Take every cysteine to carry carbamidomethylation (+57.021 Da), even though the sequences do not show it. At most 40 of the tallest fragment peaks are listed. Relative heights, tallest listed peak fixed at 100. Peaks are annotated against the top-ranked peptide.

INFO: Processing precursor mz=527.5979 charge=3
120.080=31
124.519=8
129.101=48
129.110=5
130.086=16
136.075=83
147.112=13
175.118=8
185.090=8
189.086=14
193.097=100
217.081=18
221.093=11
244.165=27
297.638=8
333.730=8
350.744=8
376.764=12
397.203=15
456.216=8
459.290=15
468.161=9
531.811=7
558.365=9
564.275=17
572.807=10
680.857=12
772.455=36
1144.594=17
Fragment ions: [(147.112, "y1 +K"), (244.165, "y2 +P"), (459.290, "y4 +SK"), (558.365, "y5 +V"), (772.455, "y7 +DV"), (572.807, "y11²⁺"), (680.857, "y13²⁺ +SE"), (221.093, "b2 +GY"), (129.101, "y1-H2O"), (130.086, "y1-NH3"), (193.097, "a2"), (189.086, "internal-SE-CO"), (217.081, "internal-SE"), (136.075, "imm Y")]
What it could be:
  GYSESGEVDVVSKPK, almost certain
Modifications: none
Mass error: -0.7 ppm
Intensity explained: 71%
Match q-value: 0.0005
Protein match: WGR domain-containing protein, predicted DNA-binding domain in MolR (SAMN05444388_102266, A0A1M5IV17)
Organism: Flavobacterium johnsoniae

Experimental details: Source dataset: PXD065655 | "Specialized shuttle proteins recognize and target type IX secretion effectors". Species: Flavobacterium johnsoniae. Sample details: strain: CJ1827 (streptomycin-resistant derivative of ATCC 17061); material: cell lysate; medium: Casitone Yeast Extract (CYE); extract: anti-GFP co-immunoprecipitation after DSSO cross-linking. The peptides come from proteins digested with trypsin. Measured on Q Exactive Plus. Fragments with a clear isotope pattern were recalculated as singly charged ions.